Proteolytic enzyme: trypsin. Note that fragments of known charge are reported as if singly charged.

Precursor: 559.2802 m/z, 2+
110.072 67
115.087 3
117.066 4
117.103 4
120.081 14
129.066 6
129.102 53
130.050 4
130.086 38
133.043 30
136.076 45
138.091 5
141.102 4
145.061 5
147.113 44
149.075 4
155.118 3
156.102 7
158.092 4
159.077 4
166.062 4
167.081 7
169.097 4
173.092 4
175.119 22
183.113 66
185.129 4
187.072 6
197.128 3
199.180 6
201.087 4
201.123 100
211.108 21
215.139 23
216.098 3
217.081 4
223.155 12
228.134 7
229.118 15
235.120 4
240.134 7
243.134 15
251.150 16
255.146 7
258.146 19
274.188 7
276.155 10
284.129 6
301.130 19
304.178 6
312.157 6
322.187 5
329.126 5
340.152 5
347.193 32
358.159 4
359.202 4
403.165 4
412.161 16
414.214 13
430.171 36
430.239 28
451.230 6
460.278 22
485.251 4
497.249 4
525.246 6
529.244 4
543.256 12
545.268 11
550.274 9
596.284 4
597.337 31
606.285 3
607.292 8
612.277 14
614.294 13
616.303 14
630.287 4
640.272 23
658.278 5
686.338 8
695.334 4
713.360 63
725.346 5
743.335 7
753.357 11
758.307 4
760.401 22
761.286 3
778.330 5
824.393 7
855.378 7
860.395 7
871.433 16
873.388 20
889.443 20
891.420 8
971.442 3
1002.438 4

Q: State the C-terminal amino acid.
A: That is lysine (K).

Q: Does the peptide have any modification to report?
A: No, there is none to report.

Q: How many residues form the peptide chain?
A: Number of residues: 9.

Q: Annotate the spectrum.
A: a2 (201.123), imm(H) (110.072), y1-H2O (129.102), imm(Y) (136.076), y1 (147.113), y1-NH3 (130.086), int. EYH (430.171), y3 (347.193), y5 (597.337), b5-H2O (640.272), y6 (760.401), y4 (460.278), b2-H2O (211.108), y7 (889.443), y2-H2O (258.146), int. YH (301.130), int. EYH-H2O (412.161), int. HI (251.150), y7-H2O (871.433), b2 (229.118), int. YHI (414.214), int. HI-CO (223.155), int. EYHI (543.256), b6-H2O (753.357), y2 (276.155), prec-H2O(2+) (550.274), b7-H2O (824.393), int. HIAE (451.230), int. HIA (322.187), b3-H2O (340.152), b5 (658.278), b3 (358.159), int. YHIA (485.251), int. IA (185.129), int. AE (201.087), int. AE-CO (173.092), a5 (630.287), int. VEYH (529.244), b8 (971.442)

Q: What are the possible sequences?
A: EVEYHIAEK - high, 99%

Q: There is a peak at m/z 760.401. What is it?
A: m/z 760.401 is identified as y6, representing the last 6 residues (YHIAEK), charge 1+.

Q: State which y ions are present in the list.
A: y1, y2, y3, y4, y5, y6 and y7.

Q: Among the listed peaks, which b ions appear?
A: b2, b3, b5 and b8.

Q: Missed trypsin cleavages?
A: Missed cleavages: none.